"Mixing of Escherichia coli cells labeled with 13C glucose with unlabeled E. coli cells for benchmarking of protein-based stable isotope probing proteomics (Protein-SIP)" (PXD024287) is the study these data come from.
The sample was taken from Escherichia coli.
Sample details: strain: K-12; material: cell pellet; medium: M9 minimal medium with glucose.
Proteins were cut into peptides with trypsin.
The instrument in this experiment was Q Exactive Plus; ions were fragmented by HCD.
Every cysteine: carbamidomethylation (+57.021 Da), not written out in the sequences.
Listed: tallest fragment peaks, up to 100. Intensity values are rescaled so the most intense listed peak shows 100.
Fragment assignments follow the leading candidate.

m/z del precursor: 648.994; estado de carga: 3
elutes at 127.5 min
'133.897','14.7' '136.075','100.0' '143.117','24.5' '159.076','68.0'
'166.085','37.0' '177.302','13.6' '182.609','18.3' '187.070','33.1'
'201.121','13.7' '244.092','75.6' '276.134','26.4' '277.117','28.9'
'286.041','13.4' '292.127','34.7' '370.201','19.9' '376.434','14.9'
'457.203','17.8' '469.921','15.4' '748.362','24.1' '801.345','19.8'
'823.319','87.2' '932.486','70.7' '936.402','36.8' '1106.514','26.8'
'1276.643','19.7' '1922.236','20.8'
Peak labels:
  166.085 y1 +F
  457.203 y3 +YQ
  187.070 b2 +DA
  244.092 b3 +G
  823.319 b8
  936.402 b9 +I
  1106.514 b11 +VA
  276.134 y2-H2O
  277.117 y2-NH3
  159.076 a2
  292.127 internal YQ
  136.075 imm. Y
First choice: DAGINTDNIVALGLVYQF plus a sodium ion in place of a proton (+21.982 Da), site not determined - 0.40; else something else - 0.60